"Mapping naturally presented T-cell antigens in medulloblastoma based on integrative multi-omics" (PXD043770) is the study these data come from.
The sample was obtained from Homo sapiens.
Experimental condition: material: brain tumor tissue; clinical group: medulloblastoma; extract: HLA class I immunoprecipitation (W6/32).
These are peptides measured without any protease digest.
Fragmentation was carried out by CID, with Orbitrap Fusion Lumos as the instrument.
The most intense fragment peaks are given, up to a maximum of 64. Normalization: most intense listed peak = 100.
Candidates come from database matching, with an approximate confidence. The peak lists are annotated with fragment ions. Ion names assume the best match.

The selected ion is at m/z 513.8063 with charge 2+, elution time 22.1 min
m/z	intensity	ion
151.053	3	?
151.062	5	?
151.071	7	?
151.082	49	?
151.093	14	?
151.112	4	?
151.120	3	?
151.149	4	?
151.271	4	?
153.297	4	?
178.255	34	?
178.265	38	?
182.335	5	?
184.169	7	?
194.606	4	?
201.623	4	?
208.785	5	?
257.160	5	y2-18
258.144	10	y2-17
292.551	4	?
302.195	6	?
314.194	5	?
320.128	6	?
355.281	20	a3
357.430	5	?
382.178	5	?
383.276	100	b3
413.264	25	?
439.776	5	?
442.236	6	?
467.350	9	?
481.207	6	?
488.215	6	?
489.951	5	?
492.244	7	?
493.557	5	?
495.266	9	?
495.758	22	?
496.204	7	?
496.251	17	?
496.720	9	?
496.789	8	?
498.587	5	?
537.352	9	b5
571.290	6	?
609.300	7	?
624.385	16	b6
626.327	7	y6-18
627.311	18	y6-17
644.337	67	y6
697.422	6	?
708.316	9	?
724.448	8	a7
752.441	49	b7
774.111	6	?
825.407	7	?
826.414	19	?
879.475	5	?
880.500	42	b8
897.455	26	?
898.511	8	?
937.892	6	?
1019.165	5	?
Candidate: RLLPGSQQK
How sure: secure, 99%
Modified residues: none; Chemical formula: C44H79N15O13; Theoretical neutral mass: 1025.5982 Da; Intensity explained: 42%; From protein: E3 ubiquitin-protein ligase RNF152 (RNF152, Q8N8N0); Position in protein: 120-128; Taxon: Homo sapiens; Neutral mass: 1025.598 Da